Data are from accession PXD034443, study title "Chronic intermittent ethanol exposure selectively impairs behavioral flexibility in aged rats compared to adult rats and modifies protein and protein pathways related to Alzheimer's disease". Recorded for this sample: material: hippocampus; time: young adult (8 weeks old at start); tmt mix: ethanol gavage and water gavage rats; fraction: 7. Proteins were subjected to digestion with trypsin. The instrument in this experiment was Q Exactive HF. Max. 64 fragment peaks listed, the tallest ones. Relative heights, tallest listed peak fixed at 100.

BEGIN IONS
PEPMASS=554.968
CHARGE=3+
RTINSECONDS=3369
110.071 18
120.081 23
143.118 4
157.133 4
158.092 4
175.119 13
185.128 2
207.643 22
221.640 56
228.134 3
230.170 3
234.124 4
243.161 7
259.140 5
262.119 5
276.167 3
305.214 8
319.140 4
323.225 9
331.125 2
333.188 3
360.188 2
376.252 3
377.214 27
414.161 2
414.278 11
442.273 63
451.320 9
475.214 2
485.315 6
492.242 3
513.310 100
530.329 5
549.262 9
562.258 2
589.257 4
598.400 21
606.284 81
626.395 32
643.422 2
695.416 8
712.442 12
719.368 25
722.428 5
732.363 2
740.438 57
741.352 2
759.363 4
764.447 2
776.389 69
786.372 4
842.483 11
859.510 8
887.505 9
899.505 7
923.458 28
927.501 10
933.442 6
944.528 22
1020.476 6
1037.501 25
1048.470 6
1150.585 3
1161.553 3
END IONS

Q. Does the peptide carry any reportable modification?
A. Yes. To be listed: a TMTpro tag on the N-terminus.

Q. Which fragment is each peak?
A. 175.119 [y1 +R]; 276.167 [y2 +T]; 377.214 [y3 +T]; 492.242 [y4 +D]; 549.262 [y5 +G]; 606.284 [y6 +G]; 719.368 [y7 +I]; 360.188 [y7++]; 776.389 [y8 +G]; 923.458 [y9 +F]; 1037.501 [y10 +N]; 1150.585 [y11 +L]; 442.273 [b1 +[TMTpro]-H]; 221.640 [b1++]; 513.310 [b2 +A]; 626.395 [b3 +L]; 740.438 [b4 +N]; 887.505 [b5 +F]; 944.528 [b6 +G]; 158.092 [y1-NH3]; 259.140 [y2-NH3]; 475.214 [y4-NH3]; 589.257 [y6-NH3]; 759.363 [y8-NH3]; 1020.476 [y10-NH3]; 722.428 [b4-H2O]; 927.501 [b6-NH3]; 414.278 [a1]; 485.315 [a2]; 598.400 [a3]; 712.442 [a4]; 859.510 [a5]; 157.133 [int. AL-CO]; 185.128 [int. AL]; 228.134 [int. LN]; 234.124 [int. NF-CO]; 262.119 [int. NF]; 319.140 [int. NFG]; 331.125 [int. GGDT]; 110.071 [Imm-H]; 120.081 [Imm-F]; 305.214 [cleaved tag]

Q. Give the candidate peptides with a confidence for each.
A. [TMTpro]-HALNFGIGGDTTR (prob. 0.99)

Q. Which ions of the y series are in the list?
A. y1, y2, y3, y4, y5, y6, y7, y8, y9, y10 and y11.